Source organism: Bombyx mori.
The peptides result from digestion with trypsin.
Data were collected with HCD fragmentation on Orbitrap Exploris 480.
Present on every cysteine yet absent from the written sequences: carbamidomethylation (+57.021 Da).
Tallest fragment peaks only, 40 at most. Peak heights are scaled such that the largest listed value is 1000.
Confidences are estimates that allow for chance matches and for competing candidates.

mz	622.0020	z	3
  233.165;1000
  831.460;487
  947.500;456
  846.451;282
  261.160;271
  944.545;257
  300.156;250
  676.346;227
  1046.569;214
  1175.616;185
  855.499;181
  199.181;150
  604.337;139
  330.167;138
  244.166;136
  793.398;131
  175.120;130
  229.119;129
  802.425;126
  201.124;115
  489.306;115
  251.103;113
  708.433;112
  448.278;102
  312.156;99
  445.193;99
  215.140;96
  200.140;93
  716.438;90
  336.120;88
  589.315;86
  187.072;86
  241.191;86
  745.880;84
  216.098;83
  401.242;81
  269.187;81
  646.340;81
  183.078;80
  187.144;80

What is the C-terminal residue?
Lysine (K)

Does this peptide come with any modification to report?
No, there is none to report.

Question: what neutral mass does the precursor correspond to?
Evaluating 3 × (m/z − 1.00728) gives 1862.984 Da.

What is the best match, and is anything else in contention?
FILTDVEVTGLSGCKPK, 99%

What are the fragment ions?
244.166 = y2+ | 589.315 = y5+ | 676.346 = y6+ | 846.451 = y8+ | 947.500 = y9+ | 1046.569 = y10+ | 1175.616 = y11+ | 745.880 = y14++ | 802.425 = y15++ | 261.160 = b2+ | 330.167 = y6-NH3++ | 233.165 = a2+ | 187.144 = LT-CO internal | 201.124 = VT internal | 215.140 = LT internal | 229.119 = VE internal | 445.193 = TDVE internal

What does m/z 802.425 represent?
The signal at m/z 802.425 is annotated y15++: the last 15 residues (LTDVEVTGLSGCKPK), charge 2+.

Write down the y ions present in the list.
y2, y5, y6, y8, y9, y10, y11, y14 and y15.

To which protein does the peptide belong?
Odorant binding protein (fmxg18C17, C4TQH4), residues 75 to 91.